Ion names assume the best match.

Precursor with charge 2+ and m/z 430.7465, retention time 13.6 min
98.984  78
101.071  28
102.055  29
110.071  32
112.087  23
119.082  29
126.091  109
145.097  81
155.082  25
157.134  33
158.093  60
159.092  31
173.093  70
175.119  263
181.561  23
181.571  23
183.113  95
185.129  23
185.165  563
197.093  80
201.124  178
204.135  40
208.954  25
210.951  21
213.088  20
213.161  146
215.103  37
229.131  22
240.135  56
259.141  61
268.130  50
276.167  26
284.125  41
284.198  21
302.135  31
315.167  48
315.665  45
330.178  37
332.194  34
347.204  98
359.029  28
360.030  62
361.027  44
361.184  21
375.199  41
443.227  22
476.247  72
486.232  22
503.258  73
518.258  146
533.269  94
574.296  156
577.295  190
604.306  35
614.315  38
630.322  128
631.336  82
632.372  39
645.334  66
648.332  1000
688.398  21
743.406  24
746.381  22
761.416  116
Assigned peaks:
* 175.119 = y1 +R
* 276.167 = y2 +T
* 347.204 = y3 +A
* 476.247 = y4 +E
* 577.295 = y5 +T
* 648.332 = y6 +A
* 761.416 = y7 +I
* 213.161 = b2 +VI
* 284.198 = b3 +A
* 158.093 = y1-NH3
* 259.141 = y2-NH3
* 330.178 = y3-NH3
* 630.322 = y6-H2O
* 315.665 = y6-H2O²⁺
* 743.406 = y7-H2O
* 185.165 = a2
* 145.097 = int(AT-CO)
* 155.082 = int(AT-H2O)
* 157.134 = int(IA-CO)
* 173.093 = int(AT)
* 185.129 = int(IA)
* 284.125 = int(ATE-H2O)
* 302.135 = int(ATE)
* 102.055 = imm. E
* 112.087 = imm. R-NH3
Top candidate: VIATEATR
Conf.: high, 99%
Could also be: none
Modifications: none | Molecular formula: C36H65N11O13 | Error: +2.5 ppm | Matched intensity: 61% | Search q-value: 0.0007 | Protein match: Retrograde regulation protein 2 (RTG2, P32608) | Species: Saccharomyces cerevisiae | Neutral mass: 859.478 Da

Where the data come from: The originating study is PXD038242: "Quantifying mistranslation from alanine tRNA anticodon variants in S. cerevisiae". The sample comes from Saccharomyces cerevisiae. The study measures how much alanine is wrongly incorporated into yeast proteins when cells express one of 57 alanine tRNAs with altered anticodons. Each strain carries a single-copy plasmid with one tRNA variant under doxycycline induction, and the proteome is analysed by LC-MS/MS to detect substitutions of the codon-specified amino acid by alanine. Sample details: material: cells; medium: medium lacking leucine and uracil. Peptides were produced with trypsin as the protease. Data were collected with HCD fragmentation on Orbitrap Eclipse.